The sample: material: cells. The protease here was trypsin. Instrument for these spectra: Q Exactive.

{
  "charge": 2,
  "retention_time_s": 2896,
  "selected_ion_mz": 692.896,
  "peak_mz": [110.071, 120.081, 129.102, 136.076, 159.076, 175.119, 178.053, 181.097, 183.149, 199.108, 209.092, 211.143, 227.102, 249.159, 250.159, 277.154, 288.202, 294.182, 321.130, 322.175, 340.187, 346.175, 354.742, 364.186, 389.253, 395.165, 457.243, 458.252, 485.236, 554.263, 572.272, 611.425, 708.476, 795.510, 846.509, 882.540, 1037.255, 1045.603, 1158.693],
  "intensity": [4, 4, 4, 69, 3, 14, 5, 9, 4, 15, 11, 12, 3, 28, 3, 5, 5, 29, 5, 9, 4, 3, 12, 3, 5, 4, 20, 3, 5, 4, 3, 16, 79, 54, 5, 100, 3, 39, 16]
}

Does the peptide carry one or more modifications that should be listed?
No, nothing to report.

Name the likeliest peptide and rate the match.
EPLYSSPPLLLR
Match confidence: firm
Other candidates: nothing close

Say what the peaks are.
imm(Y) = 136.076, y1 = 175.119, int(PL-CO) = 183.149, a2 = 199.108, b2-H2O = 209.092, int(PL) = 211.143, b2 = 227.102, int(LY-CO) = 249.159, int(LY) = 277.154, y2 = 288.202, b3-H2O = 322.175, b3 = 340.187, int(LYS-H2O) = 346.175, y6++ = 354.742, int(LYS) = 364.186, y7-H2O++ = 389.253, b4-H2O = 485.236, b5-H2O = 572.272, y5 = 611.425, y6 = 708.476, y7 = 795.510, y8 = 882.540, y9 = 1045.603, y10 = 1158.693